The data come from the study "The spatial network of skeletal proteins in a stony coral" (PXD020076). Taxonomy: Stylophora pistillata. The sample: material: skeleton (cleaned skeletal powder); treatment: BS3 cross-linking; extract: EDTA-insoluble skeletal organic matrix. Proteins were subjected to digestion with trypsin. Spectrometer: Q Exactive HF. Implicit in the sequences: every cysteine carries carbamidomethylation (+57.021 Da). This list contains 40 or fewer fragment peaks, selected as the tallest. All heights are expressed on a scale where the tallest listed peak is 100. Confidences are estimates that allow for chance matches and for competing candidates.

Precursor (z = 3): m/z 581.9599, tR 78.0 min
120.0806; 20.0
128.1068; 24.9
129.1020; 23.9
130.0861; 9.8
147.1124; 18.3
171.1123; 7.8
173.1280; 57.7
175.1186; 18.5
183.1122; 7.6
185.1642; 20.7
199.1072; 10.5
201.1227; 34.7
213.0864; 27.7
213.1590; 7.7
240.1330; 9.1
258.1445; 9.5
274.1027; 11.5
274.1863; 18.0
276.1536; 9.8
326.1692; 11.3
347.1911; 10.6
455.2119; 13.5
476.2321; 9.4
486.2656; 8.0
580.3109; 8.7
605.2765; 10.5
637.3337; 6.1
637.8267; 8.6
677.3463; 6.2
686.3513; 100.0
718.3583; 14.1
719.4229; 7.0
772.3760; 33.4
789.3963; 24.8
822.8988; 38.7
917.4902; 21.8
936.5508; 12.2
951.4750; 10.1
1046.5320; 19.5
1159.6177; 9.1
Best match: VTGDPDLEKALEEAEK
ID confidence: 0.99
Chemical formula: C74H122N18O30
Calculated mass: 1742.8574 Da
Error: +0.3 ppm
Matched intensity: 77%
Neutral mass: 1742.858 Da
Stretches of unproven order: none
Ions assigned: 129.1020 (y1-H2O); 130.0861 (y1-NH3); 147.1124 (y1); 173.1280 (a2); 183.1122 (b2-H2O); 201.1227 (b2); 213.0864 (internal DP); 240.1330 (b3-H2O); 258.1445 (b3); 274.1027 (internal TGD); 276.1536 (y2); 326.1692 (internal PDL); 347.1911 (y3); 455.2119 (internal PDLE); 476.2321 (y4); 580.3109 (y10 2+); 605.2765 (y5); 637.8267 (y11 2+); 677.3463 (y12-H2O 2+); 686.3513 (y12 2+); 718.3583 (y6); 772.3760 (y14 2+); 789.3963 (y7); 822.8988 (y15 2+); 917.4902 (y8); 1046.5320 (y9); 1159.6177 (y10)